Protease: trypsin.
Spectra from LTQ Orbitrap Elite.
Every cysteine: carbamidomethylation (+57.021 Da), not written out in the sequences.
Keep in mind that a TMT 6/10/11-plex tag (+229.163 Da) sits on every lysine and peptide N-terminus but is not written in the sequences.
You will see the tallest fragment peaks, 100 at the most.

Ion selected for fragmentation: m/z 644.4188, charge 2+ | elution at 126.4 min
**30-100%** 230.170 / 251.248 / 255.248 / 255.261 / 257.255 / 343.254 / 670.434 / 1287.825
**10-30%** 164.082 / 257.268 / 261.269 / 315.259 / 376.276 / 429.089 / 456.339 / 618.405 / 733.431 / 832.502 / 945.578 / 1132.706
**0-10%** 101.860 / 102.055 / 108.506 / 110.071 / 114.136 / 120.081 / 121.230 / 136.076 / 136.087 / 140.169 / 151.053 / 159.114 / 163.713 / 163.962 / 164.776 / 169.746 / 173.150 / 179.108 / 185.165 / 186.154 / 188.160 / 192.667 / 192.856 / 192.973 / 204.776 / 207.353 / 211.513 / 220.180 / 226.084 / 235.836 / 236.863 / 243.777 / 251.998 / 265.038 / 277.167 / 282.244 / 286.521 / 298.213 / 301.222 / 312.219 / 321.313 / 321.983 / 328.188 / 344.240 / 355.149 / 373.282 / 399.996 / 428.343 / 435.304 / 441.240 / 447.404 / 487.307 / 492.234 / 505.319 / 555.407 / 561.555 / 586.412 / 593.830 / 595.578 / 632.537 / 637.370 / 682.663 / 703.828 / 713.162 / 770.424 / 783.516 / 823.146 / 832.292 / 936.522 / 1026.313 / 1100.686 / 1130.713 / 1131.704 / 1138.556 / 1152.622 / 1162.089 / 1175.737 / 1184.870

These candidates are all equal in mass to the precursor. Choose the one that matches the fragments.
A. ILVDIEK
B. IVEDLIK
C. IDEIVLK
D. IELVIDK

A, i.e. ILVDIEK. Series b and y, matched ions: 11 for A, 3 for B, 3 for C and 3 for D.

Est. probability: 0.95
Peak identities:
ion	m/z
y1+	376.276
y2+	505.319
y3+	618.405
y4+	733.431
y5+	832.502
y6+	945.578
b1+	343.254
b2+	456.339
b3+	555.407
b4+	670.434
b5+	783.516
y2-H2O+	487.307
a1+	315.259
a2+	428.343
p+	1287.825
int. LVD	328.188
immonium E	102.055
intact tag	230.170